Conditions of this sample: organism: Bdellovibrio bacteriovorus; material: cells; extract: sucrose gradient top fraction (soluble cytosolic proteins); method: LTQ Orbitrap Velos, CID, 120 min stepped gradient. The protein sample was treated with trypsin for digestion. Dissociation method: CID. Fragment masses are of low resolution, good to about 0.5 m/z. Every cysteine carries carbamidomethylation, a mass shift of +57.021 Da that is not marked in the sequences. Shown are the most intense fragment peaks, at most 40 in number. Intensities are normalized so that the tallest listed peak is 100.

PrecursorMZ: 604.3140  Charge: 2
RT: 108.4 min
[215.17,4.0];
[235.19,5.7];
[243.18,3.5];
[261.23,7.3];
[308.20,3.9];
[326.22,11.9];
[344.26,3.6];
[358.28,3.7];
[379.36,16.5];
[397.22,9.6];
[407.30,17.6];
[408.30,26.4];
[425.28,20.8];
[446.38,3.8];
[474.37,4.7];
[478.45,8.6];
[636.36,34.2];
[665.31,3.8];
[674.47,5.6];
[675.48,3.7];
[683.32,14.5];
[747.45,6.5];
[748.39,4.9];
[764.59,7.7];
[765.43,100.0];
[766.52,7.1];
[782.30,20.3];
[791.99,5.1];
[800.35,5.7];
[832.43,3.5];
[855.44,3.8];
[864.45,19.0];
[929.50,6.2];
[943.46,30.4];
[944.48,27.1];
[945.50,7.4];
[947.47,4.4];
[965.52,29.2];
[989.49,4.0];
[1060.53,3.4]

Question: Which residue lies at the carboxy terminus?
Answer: Lysine [K].

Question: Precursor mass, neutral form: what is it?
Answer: 1206.613 Da, i.e. (m/z − 1.00728) × 2.

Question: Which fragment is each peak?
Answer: 261.23 -> y2 | 408.30 -> y3 | 636.36 -> y5 | 765.43 -> y6 | 864.45 -> y7 | 965.52 -> y8 | 344.26 -> b3 | 800.35 -> b7 | 747.45 -> y6-H2O | 1060.53 -> y9-H2O | 326.22 -> b3-H2O | 425.28 -> b4-H2O | 683.32 -> b6-H2O | 782.30 -> b7-H2O | 929.50 -> b8-H2O | 215.17 -> a2 | 766.52 -> y6 iso1

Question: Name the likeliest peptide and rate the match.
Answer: ELTVEEVFNK (confidence 99%)

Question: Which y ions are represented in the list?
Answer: y2, y3, y5, y6, y7 and y8.